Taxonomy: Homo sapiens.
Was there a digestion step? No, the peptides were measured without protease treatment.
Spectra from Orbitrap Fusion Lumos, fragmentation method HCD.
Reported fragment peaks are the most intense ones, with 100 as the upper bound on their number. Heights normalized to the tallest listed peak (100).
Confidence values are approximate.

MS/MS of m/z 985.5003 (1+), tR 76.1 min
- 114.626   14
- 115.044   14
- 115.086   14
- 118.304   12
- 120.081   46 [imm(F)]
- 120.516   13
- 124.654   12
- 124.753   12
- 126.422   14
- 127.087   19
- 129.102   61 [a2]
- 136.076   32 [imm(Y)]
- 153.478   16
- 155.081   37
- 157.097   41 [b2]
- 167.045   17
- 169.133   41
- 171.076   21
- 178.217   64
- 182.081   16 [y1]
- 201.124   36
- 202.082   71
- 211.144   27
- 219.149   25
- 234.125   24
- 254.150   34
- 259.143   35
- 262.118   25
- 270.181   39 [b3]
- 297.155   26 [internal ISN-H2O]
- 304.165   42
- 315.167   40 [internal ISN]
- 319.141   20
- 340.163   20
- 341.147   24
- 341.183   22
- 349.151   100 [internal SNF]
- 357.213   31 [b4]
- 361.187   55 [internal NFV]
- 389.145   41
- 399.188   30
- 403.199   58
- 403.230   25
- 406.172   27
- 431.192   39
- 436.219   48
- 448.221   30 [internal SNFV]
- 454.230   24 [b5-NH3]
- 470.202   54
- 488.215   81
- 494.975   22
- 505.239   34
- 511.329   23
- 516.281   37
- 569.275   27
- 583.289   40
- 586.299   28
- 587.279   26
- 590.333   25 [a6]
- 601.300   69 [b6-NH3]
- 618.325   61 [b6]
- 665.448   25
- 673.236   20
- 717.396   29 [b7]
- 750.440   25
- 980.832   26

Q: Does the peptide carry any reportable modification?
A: No modification to report.

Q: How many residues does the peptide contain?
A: Length: 9 residues.

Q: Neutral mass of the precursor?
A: Multiplying (m/z − 1.00728) by 1 gives a neutral mass of 984.493 Da.

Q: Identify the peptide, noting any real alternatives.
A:
* GVISNFVSY (prob. 99%)